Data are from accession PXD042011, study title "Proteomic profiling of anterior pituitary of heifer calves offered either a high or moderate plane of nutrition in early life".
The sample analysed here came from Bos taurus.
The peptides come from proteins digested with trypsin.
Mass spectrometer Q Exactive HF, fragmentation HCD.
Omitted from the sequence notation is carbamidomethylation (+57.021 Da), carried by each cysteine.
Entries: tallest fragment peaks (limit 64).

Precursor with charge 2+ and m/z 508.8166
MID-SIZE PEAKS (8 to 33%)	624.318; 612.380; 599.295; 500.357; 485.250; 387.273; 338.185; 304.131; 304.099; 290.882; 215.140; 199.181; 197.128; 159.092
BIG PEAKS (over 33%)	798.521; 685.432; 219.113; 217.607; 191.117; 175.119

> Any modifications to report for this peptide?
No, none to report.

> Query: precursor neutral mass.
1015.619 Da; that is (m/z − 1.00728) times 2.

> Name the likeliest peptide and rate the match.
  AFLGQILVR	firm

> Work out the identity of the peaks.
175.119 = y1, 191.117 = a2, 219.113 = b2, 387.273 = y3, 500.357 = y4, 685.432 = y6, 798.521 = y7

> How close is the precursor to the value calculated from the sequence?
Since the calculated m/z is 508.8162, the error works out to +0.8 ppm.

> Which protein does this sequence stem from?
DNA-3-methyladenine glycosylase II (MPG, F1MKN2), residues 78 to 86.